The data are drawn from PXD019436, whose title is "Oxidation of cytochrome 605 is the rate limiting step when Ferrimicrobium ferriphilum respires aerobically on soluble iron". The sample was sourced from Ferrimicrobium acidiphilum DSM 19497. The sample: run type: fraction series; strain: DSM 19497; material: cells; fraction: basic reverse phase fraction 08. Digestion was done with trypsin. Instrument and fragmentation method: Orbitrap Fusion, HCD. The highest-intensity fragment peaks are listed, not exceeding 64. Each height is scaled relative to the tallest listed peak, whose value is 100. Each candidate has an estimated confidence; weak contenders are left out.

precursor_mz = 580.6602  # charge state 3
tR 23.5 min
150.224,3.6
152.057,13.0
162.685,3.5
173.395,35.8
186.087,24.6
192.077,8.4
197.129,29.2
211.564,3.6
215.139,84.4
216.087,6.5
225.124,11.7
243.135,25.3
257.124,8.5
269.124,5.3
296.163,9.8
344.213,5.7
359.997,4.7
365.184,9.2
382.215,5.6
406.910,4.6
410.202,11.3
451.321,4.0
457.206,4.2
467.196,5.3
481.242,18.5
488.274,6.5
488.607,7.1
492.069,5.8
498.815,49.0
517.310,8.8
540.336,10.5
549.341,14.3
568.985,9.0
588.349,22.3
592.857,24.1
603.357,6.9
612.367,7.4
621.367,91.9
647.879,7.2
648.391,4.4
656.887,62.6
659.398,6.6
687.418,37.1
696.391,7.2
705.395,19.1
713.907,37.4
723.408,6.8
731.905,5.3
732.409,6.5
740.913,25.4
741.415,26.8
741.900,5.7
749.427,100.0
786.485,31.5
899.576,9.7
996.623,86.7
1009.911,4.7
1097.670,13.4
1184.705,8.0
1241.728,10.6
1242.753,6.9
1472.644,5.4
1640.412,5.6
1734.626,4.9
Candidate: EIANAGSTPLVVAQNKK
ID confidence: 99%
Other candidates: nothing close
Modifications: none
Error: +0.6 ppm
Explained intensity: 78%
Cleavages seen: 12 of 16
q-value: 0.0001
From protein: Potassium-transporting ATPase ATP-binding subunit (kdpB2, A0A0D8FT20)
Protein's organism: Ferrimicrobium acidiphilum
Precursor neutral mass: 1738.959 Da
Annotation: {"internal-AN": 186.087, "a_2": 215.139, "b_2-H2O": 225.124, "b_2": 243.135, "internal-ANA": 257.124, "b_3-H2O": 296.163, "y_6++": 344.213, "b_4-H2O": 410.202, "b_5-H2O": 481.242, "y_9++": 498.815, "y_4": 517.310, "y_10-H2O++": 540.336, "y_10++": 549.341, "y_5": 588.349, "y_11++": 592.857, "y_12-H2O++": 612.367, "y_12++": 621.367, "y_13-H2O++": 647.879, "y_13++": 656.887, "y_6": 687.418, "y_14-NH3++": 705.395, "y_14++": 713.907, "y_15-NH3++": 740.913, "y_15-NH3++ M+1": 741.415, "y_15++": 749.427, "y_7": 786.485, "y_8": 899.576, "y_9": 996.623, "y_10": 1097.670, "y_11": 1184.705, "y_12": 1241.728}